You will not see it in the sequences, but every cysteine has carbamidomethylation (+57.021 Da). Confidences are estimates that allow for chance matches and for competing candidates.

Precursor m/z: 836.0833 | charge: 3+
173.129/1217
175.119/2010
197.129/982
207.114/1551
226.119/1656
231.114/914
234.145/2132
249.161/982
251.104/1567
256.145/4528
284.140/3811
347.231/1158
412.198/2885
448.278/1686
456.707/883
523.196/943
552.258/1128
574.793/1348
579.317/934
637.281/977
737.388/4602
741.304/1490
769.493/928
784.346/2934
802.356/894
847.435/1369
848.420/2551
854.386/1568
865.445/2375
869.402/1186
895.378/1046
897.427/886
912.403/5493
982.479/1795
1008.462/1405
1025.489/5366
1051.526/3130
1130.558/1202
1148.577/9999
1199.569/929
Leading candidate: (+43.01)-KAFCSFQIYAVPWQGTMTLSK (90%)
Modified residues: carbamylation on the N-terminus | Share of listed intensity explained: 77% | Bonds covered: 12 of 20 | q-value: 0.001 | Protein's organism: Homo sapiens | Neutral mass: 2505.228 Da | Stretches of unproven order: K1-S5, Y9-V11, G15-T16, S20-K21
Assigned peaks: internal VP 197.13, b_2-NH3 226.12, y_2 234.15, internal PW-CO 256.15, internal PW 284.14, y_3 347.23, internal PWQ 412.20, y_4 448.28, b_7²⁺ 456.71, internal CSFQ 523.20, y_10²⁺ 574.79, y_5 579.32, b_5 637.28, y_7 737.39, b_6 784.35, y_8-H2O 847.44, y_8-NH3 848.42, y_8 865.45, b_7-NH3 895.38, b_7 912.40, b_8-NH3 1008.46, b_8 1025.49, y_9 1051.53, y_10-H2O 1130.56, y_10 1148.58

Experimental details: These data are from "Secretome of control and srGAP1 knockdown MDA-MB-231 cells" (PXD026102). Derived from Homo sapiens. Experimental condition: strain: MDA-MB-231; material: conditioned medium (secretome); health: breast cancer; time: 48 h conditioning. The protease used was trypsin. Run on Q Exactive HF.